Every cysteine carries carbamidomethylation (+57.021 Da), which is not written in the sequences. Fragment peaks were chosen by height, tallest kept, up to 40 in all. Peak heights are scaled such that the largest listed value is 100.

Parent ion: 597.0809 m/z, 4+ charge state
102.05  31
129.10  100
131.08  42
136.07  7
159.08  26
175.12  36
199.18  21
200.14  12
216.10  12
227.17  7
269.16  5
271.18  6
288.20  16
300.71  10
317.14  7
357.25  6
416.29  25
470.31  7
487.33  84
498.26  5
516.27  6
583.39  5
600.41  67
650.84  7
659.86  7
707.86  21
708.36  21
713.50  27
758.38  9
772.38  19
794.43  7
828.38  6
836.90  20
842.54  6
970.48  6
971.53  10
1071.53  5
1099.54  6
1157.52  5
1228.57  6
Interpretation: SAGTKASELRELGNEELLAKLR
Probability correct: 0.99
PTMs: none
Elemental formula: C101H177N31O35
Error: -3.3 ppm
Explained intensity: 75%
Protein's organism: Streptomyces coelicolor
Precursor neutral mass: 2384.294 Da
Stretches of unproven order: S1-A2, K5-A6, S7-G13
Peak identities:
487.33	y4
600.41	y5
131.08	a2
175.12	y1
102.05	imm(E)
713.50	y6
159.08	b2
416.29	y3
708.36	b14(2+) isotope
199.18	int(LL-28)
707.86	b14(2+)
836.90	b16(2+)
772.38	b15(2+)
288.20	y2
216.10	b3
200.14	y3-17(2+)
300.71	y5(2+)
650.84	b13(2+)
227.17	int(LL)
470.31	y4-17
317.14	b4
842.54	y7
357.25	y6(2+)
271.18	y2-17
516.27	b6
498.26	b6-18

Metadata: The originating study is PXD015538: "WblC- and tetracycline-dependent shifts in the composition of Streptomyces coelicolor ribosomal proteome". The sample was sourced from Streptomyces coelicolor A3(2). Recorded for this sample: strain: A3(2); material: 70S ribosome fraction; genotype: wblC deletion mutant; treatment: tetracycline; dose: 0.25 µg/ml; time: 2 h. Proteins were digested with trypsin. Data were collected with HCD fragmentation on Q Exactive.